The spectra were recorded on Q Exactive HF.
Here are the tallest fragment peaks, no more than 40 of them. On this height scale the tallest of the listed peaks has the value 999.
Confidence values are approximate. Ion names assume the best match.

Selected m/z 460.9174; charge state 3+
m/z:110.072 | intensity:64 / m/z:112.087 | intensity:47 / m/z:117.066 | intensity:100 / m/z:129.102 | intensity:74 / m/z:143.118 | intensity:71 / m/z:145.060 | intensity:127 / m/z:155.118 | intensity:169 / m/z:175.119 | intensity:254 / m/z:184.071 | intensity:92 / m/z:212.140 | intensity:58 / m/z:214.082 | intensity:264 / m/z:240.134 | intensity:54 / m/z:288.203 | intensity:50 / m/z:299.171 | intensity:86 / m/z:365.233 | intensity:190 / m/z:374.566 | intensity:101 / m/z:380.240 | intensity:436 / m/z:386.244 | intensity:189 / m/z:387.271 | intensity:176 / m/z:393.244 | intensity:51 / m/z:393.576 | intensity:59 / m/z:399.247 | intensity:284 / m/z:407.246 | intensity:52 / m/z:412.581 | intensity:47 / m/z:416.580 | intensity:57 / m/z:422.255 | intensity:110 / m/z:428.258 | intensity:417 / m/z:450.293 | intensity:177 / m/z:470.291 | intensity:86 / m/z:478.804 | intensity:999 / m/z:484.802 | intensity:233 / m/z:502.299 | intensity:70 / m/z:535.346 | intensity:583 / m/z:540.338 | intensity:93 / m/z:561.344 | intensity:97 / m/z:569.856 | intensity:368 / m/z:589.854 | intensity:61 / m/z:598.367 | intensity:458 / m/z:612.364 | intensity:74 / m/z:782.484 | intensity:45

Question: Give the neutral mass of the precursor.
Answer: 1379.730 Da, where the mass equals 3 times (m/z − 1.00728).

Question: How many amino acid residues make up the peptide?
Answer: The peptide is 12 residues long.

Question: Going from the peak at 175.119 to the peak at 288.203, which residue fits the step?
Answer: They sit 113.084 apart, and that matches leucine or isoleucine (L/I) (residue mass 113.084).

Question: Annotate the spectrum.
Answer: {"112.087": "R-NH3 immonium", "117.066": "a2", "145.060": "b2", "175.119": "y1", "214.082": "b3-H3PO4", "288.203": "y2", "386.244": "y6^2", "387.271": "y3", "428.258": "prec-H3PO4^3", "450.293": "y7^2", "470.291": "y8-NH3^2", "478.804": "y8^2", "502.299": "y4", "535.346": "y9^2", "569.856": "y10-H3PO4^2", "598.367": "y11-H3PO4^2"}

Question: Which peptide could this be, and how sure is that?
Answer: SGS(ph)LGKIRDVLR
Conf.: 99%

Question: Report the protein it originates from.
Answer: Kinesin light chain 4 (KLC4, Q9NSK0), residues 552 to 563.

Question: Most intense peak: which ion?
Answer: Ion: y8^2. m/z: 478.804. Corresponds to the last 8 residues (GKIRDVLR), charge 2+.

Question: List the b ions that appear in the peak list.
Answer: b2.

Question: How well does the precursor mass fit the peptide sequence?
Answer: The deviation from the calculated m/z of 460.9168 is +1.3 ppm.